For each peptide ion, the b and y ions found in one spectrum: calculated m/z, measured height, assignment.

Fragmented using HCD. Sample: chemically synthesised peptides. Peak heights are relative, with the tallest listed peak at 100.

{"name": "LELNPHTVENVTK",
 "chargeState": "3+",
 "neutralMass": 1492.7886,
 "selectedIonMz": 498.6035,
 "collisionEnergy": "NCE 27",
 "peakList": {"147.113": [5, "y1"], "243.134": [43, "b2"], "248.160": [8, "y2"], "347.229": [1, "y3"], "352.690": [1, "b6 2+"], "356.218": [2, "b3"], "403.214": [1, "b7 2+"], "461.272": [3, "y4"], "464.248": [22, "y8 2+"], "470.261": [1, "b4"], "512.775": [85, "y9 2+"], "517.269": [1, "b9 2+"], "569.796": [16, "y10 2+"], "574.291": [1, "b10 2+"], "590.314": [4, "y5"], "626.338": [100, "y11 2+"], "689.383": [7, "y6"], "690.859": [69, "y12 2+"], "790.430": [17, "y7"], "927.489": [4, "y8"], "1024.542": [16, "y9"], "1138.585": [1, "y10"], "1147.574": [1, "b10"]}}

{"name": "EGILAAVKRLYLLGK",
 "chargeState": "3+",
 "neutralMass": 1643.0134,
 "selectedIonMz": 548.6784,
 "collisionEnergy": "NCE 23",
 "peakList": {"147.113": [4, "y1"], "187.071": [19, "b2"], "204.134": [4, "y2"], "300.155": [26, "b3"], "317.218": [1, "y3"], "413.239": [3, "b4"], "431.779": [4, "y7 2+"], "469.793": [1, "b9 2+"], "484.277": [3, "b5"], "495.827": [4, "y8 2+"], "526.335": [1, "b10 2+"], "545.361": [11, "y9 2+"], "555.314": [1, "b6"], "580.879": [50, "y10 2+"], "593.366": [1, "y5"], "616.398": [90, "y11 2+"], "672.940": [100, "y12 2+"], "706.450": [1, "y6"], "720.951": [1, "b13 2+"], "729.482": [14, "y13 2+"], "749.461": [5, "b14 2+"], "757.993": [10, "y14 2+"]}}

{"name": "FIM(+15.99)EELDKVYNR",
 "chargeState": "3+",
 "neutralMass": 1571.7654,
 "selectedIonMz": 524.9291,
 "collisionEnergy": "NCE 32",
 "peakList": {"175.119": [6, "y1"], "261.160": [13, "b2"], "276.150": [1, "y4 2+"], "289.162": [6, "y2"], "340.198": [5, "y5 2+"], "397.711": [2, "y6 2+"], "408.195": [4, "b3"], "452.225": [32, "y3"], "454.253": [5, "y7 2+"], "518.775": [11, "y8 2+"], "537.238": [1, "b4"], "551.294": [25, "y4"], "561.281": [1, "b9 2+"], "583.296": [17, "y9 2+"], "656.814": [100, "y10 2+"], "666.280": [2, "b5"], "679.389": [14, "y5"], "713.356": [20, "y11 2+"], "779.364": [1, "b6"], "794.416": [15, "y6"], "894.391": [1, "b7"], "907.500": [10, "y7"], "1036.542": [7, "y8"], "1165.585": [4, "y9"]}}

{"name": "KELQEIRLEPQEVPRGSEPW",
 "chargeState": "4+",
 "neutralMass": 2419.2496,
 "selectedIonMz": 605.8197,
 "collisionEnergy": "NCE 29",
 "peakList": {"205.097": [10, "y1"], "258.145": [1, "b2"], "302.150": [37, "y2"], "371.229": [1, "b3"], "414.704": [1, "y7 2+"], "449.261": [1, "b7 2+"], "455.589": [1, "b11 3+"], "498.603": [1, "b12 3+"], "505.803": [1, "b8 2+"], "570.325": [10, "b9 2+"], "616.011": [1, "b15 3+"], "618.851": [2, "b10 2+"], "628.330": [1, "b5"], "664.029": [6, "b17 3+"], "682.880": [8, "b11 2+"], "707.043": [100, "b18 3+"], "739.394": [16, "b19 3+"], "747.402": [14, "b12 2+"], "796.936": [2, "b13 2+"], "828.400": [10, "y7"], "927.468": [1, "y8"], "1056.511": [1, "y9"], "1060.061": [1, "b18 2+"], "1139.642": [1, "b9"]}}

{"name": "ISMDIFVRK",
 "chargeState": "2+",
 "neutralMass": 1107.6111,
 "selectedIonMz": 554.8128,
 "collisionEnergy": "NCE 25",
 "peakList": {"147.113": [4, "y1"], "201.123": [40, "b2"], "303.214": [9, "y2"], "331.721": [1, "y5 2+"], "332.164": [1, "b3"], "389.235": [5, "y6 2+"], "402.282": [10, "y3"], "447.191": [31, "b4"], "454.755": [76, "y7 2+"], "481.760": [2, "b8 2+"], "498.271": [100, "y8 2+"], "549.351": [48, "y4"], "560.275": [8, "b5"], "662.435": [38, "y5"], "707.343": [1, "b6"], "777.462": [49, "y6"], "908.502": [66, "y7"], "962.513": [8, "b8"], "995.534": [59, "y8"]}}

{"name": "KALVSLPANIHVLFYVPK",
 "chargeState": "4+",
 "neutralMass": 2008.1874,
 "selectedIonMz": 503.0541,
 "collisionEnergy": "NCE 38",
 "peakList": {"147.113": [22, "y1"], "200.139": [6, "b2"], "244.166": [100, "y2"], "313.223": [9, "b3"], "343.234": [6, "y3"], "412.292": [11, "b4"], "466.603": [3, "y12 3+"], "499.324": [43, "b5"], "501.792": [4, "y8 2+"], "506.297": [4, "y4"], "612.408": [10, "b6"], "615.356": [5, "y10 2+"], "650.874": [4, "y11 2+"], "653.366": [6, "y5"], "699.401": [6, "y12 2+"], "766.450": [8, "y6"], "865.518": [6, "y7"], "1002.577": [7, "y8"]}}

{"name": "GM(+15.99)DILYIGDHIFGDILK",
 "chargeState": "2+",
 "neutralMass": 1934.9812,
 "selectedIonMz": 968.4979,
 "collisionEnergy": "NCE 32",
 "peakList": {"147.113": [18, "y1"], "205.064": [22, "b2"], "260.197": [15, "y2"], "320.091": [100, "b3"], "373.281": [15, "y3"], "433.175": [31, "b4"], "545.329": [19, "y5"], "546.259": [17, "b5"], "692.398": [29, "y6"], "695.872": [14, "y12 2+"], "752.414": [17, "y13 2+"], "942.541": [25, "y8"], "1114.589": [70, "y10"], "1227.673": [45, "y11"], "1244.598": [11, "b11"], "1390.737": [65, "y12"], "1503.821": [30, "y13"]}}

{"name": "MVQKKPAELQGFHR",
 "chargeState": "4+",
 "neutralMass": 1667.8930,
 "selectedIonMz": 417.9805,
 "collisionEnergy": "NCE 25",
 "peakList": {"156.593": [5, "y2 2+"], "175.119": [12, "y1"], "230.127": [5, "y3 2+"], "231.116": [23, "b2"], "258.638": [8, "y4 2+"], "308.186": [3, "b5 2+"], "312.178": [25, "y2"], "322.667": [4, "y5 2+"], "352.186": [25, "y9 3+"], "359.175": [6, "b3"], "379.209": [10, "y6 2+"], "385.218": [12, "b10 3+"], "392.231": [1, "b7 2+"], "394.884": [3, "y10 3+"], "404.225": [1, "b11 3+"], "437.582": [10, "y11 3+"], "443.730": [4, "y7 2+"], "456.752": [4, "b8 2+"], "459.246": [11, "y3"], "479.249": [9, "y8 2+"], "480.269": [31, "y12 3+"], "487.270": [1, "b4"], "513.291": [100, "y13 3+"], "513.294": [100, "b9 2+"], "516.268": [72, "y4"], "527.775": [45, "y9 2+"], "591.823": [12, "y10 2+"], "605.834": [7, "b11 2+"], "615.365": [4, "b5"], "644.326": [24, "y5"], "655.870": [13, "y11 2+"], "719.899": [2, "y12 2+"], "757.410": [7, "y6"], "783.455": [1, "b7"], "886.453": [3, "y7"], "957.490": [2, "y8"], "1054.543": [4, "y9"]}}

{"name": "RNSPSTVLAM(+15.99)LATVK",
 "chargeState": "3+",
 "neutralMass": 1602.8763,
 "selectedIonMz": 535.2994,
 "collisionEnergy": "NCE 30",
 "peakList": {"147.113": [27, "y1"], "246.181": [8, "y2"], "322.162": [2, "b6 2+"], "347.229": [18, "y3"], "358.183": [11, "b3"], "371.696": [15, "b7 2+"], "375.215": [17, "y7 2+"], "418.266": [18, "y4"], "428.238": [14, "b8 2+"], "431.757": [18, "y8 2+"], "463.756": [14, "b9 2+"], "531.350": [22, "y5"], "537.274": [11, "b10 2+"], "542.268": [12, "b5"], "575.331": [5, "y11 2+"], "643.316": [89, "b6"], "678.385": [44, "y6"], "742.384": [100, "b7"], "749.423": [85, "y7"], "855.468": [18, "b8"], "862.507": [58, "y8"], "926.505": [6, "b9"], "961.575": [5, "y9"], "1073.541": [6, "b10"]}}

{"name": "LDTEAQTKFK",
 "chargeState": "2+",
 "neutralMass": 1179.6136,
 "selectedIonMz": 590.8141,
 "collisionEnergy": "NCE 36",
 "peakList": {"147.113": [51, "y1"], "229.118": [72, "b2"], "294.181": [36, "y2"], "330.166": [18, "b3"], "361.713": [5, "y6 2+"], "422.276": [25, "y3"], "426.235": [4, "y7 2+"], "476.759": [17, "y8 2+"], "523.324": [44, "y4"], "534.272": [15, "y9 2+"], "651.382": [25, "y5"], "722.420": [100, "y6"], "851.462": [43, "y7"], "952.510": [57, "y8"], "1067.537": [40, "y9"]}}

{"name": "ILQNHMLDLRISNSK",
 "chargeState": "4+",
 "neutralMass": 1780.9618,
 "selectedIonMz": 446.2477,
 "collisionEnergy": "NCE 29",
 "peakList": {"147.113": [13, "y1"], "227.175": [5, "b2"], "234.145": [2, "y2"], "409.248": [100, "y7 2+"], "438.571": [1, "y11 3+"], "476.586": [4, "y12 3+"], "519.272": [11, "y13 3+"], "523.304": [6, "y9 2+"], "545.959": [1, "b14 3+"], "548.304": [1, "y5"], "556.966": [35, "y14 3+"], "588.824": [7, "y10 2+"], "657.353": [8, "y11 2+"], "714.375": [12, "y12 2+"], "1176.641": [2, "y10"]}}

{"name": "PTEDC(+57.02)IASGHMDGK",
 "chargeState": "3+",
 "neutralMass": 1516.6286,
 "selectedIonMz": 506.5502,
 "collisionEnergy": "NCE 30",
 "peakList": {"147.113": [24, "y1"], "199.108": [28, "b2"], "204.134": [71, "y2"], "294.134": [9, "y5 2+"], "319.161": [13, "y3"], "322.645": [8, "y6 2+"], "328.150": [7, "b3"], "366.161": [18, "y7 2+"], "401.679": [15, "y8 2+"], "443.177": [26, "b4"], "450.202": [28, "y4"], "534.724": [9, "b10 2+"], "538.237": [15, "y10 2+"], "587.261": [20, "y5"], "595.750": [19, "y11 2+"], "603.208": [79, "b5"], "644.282": [33, "y6"], "657.758": [28, "b12 2+"], "660.271": [16, "y12 2+"], "710.795": [34, "y13 2+"], "716.292": [23, "b6"], "731.314": [93, "y7"], "787.329": [4, "b7"], "802.351": [100, "y8"], "915.435": [15, "y9"], "1075.466": [5, "y10"], "1190.493": [9, "y11"]}}